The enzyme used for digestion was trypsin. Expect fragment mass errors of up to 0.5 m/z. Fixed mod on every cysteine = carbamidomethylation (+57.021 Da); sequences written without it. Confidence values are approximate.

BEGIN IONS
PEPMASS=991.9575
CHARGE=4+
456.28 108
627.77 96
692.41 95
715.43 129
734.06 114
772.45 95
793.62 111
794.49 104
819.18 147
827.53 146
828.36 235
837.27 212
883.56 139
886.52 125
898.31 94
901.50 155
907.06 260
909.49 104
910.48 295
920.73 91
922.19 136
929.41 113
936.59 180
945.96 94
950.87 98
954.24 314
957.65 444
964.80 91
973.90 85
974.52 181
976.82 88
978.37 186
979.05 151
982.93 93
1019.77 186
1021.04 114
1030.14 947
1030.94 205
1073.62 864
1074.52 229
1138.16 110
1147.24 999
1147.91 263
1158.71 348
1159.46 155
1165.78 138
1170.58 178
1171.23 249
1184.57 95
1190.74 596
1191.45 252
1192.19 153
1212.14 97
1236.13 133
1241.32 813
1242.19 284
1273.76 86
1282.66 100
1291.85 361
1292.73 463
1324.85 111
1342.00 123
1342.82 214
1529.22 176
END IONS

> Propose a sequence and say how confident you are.
  VDKIPEQDEEVTTTSFSGETVEADRYEPDYTSQAK	99%

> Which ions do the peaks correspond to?
y20²⁺ or b21²⁺ (1147.24), y18²⁺ (1030.14), y19²⁺ (1073.62), y22²⁺ (1241.32), y21²⁺ (1190.74), y23²⁺ (1291.85), b17²⁺ (954.24), b16²⁺ (910.48), b27³⁺ (1019.77), y15²⁺ (886.52), y24²⁺ (1342.00), b14²⁺ (793.62), b4 (456.28), y8 (909.49), b11 (1282.66), y13²⁺ (772.45), b12²⁺ (692.41), y10-NH3 (1184.57), b18²⁺ (982.93), b34³⁺ (1273.76)

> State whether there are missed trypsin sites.
Missed cleavages: 2; C-terminal to K3 and R25.

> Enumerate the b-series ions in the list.
b4, b11, b12, b14, b16, b17, b18, b27 and b34.

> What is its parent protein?
Reticulon-like protein (A0A8W8I7Z2), residues 20 to 54; the same sequence is also encoded elsewhere (other genes: 2).